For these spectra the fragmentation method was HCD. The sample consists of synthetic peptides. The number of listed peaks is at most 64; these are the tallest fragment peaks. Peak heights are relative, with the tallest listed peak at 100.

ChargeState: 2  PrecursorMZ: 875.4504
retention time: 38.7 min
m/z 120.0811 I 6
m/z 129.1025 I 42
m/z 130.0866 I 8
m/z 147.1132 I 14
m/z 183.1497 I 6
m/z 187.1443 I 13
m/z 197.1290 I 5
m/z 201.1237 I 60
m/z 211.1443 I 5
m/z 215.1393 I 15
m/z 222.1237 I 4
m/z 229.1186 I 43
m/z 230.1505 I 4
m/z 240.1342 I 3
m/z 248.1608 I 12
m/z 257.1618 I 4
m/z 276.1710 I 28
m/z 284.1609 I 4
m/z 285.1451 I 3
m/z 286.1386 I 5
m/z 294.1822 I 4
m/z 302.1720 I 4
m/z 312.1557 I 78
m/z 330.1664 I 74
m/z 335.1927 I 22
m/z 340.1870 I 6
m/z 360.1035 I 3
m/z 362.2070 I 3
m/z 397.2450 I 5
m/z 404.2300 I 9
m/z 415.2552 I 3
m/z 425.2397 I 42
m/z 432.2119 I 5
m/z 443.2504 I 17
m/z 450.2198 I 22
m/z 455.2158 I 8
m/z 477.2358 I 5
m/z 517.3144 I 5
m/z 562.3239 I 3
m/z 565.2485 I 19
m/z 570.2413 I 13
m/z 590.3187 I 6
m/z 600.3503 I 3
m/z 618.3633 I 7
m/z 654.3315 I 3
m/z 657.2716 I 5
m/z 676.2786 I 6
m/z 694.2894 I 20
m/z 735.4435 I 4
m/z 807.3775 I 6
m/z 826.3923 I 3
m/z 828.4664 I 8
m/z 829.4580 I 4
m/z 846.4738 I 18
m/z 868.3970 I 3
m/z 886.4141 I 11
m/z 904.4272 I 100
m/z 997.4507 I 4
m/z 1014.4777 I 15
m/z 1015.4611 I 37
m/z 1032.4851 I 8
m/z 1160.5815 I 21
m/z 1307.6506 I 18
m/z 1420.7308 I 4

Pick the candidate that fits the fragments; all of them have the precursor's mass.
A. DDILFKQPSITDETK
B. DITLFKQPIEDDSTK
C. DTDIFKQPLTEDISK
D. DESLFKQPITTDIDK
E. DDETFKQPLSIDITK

Select B (DITLFKQPIEDDSTK). Per candidate, the matched b and y ions number 2 for A, 18 for B, 1 for C, 1 for D and 3 for E.

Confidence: very high, 99%
Annotated peaks: y1 147.1132, y2 248.1608, y3 335.1927, y4 450.2198, y5 565.2485, y6 694.2894, y7 807.3775, y8 904.4272, y9 1032.4851, y10 1160.5815, y11 1307.6506, y11++ 654.3315, y12 1420.7308, b2 229.1186, b3 330.1664, b4 443.2504, b5 590.3187, b7 846.4738, y1-H2O 129.1025, y1-NH3 130.0866, y2-H2O 230.1505, y4-H2O 432.2119, y6-H2O 676.2786, y8-H2O 886.4141, y9-H2O 1014.4777, y9-NH3 1015.4611, b3-H2O 312.1557, b4-H2O 425.2397, b7-H2O 828.4664, a2 201.1237, a3 302.1720, a4 415.2552, a5 562.3239, int. PI-CO 183.1497, int. IT-CO 187.1443, int. IT-H2O 197.1290, int. PI 211.1443, int. IT 215.1393, int. KQ 257.1618, int. FK 276.1710, int. PIE 340.1870, int. EDD 360.1035, int. TLF 362.2070, int. FKQ 404.2300, int. PIED 455.2158, int. LFKQ 517.3144, int. PIEDD 570.2413, int. PIEDDS 657.2716, imm F 120.0811